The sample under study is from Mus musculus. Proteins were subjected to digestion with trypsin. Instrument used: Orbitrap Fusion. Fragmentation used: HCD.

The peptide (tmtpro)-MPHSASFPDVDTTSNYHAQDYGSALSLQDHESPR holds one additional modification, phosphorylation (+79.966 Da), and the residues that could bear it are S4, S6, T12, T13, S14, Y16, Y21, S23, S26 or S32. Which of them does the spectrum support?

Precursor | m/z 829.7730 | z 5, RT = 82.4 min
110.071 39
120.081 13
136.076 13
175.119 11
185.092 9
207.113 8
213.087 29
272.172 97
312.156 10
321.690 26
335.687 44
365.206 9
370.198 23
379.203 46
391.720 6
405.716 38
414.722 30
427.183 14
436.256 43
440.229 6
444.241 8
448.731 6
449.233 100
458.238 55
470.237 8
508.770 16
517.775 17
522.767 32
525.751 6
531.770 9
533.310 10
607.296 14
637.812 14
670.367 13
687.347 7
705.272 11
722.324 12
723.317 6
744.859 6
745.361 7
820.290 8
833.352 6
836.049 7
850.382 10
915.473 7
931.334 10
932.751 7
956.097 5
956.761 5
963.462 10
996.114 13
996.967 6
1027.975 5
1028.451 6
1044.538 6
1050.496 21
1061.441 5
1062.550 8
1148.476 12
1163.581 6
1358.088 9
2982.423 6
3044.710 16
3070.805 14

It sits on S32: (tmtpro)-MPHSASFPDVDTTSNYHAQDYGSALSLQDHES(ph)PR. Take y5 at 705.272 and y8 at 1061.441: this evidence fits S32 and not S26. Modification at S32 explains y5 at 705.272, y8 at 1061.441 and y9 at 1148.476; modification at S23 does not. The observation of y5 at 705.272, y8 at 1061.441 and y9 at 1148.476 is consistent with S32 and inconsistent with Y21.

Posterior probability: 0.99
Explained peaks:
175.12,y1
272.17,y2
705.27,y5
1061.44,y8
1148.48,y9
723.32,y32^5
436.26,b1
533.31,b2
670.37,b3
335.69,b3++
379.20,b4++
414.72,b5++
915.47,b6
458.24,b6++
531.77,b7++
637.81,b9++
687.35,b10++
744.86,b11++
1027.98,b16++
836.05,b20+++
470.24,y4-H3PO4
607.30,y5-H3PO4
722.32,y6-H3PO4
850.38,y7-H3PO4
931.33,y7-NH3
963.46,y8-H3PO4
1050.50,y9-H3PO4
525.75,y9-H3PO4++
1163.58,y10-H3PO4
996.97,y18-H3PO4++
370.20,b4-H2O++
405.72,b5-H2O++
449.23,b6-H2O++
522.77,b7-H2O++
185.09,internal PD-CO
213.09,internal PD
312.16,internal PDV
427.18,internal PDVD
110.07,imm. H
120.08,imm. F
136.08,imm. Y
745.36,b11++ isotope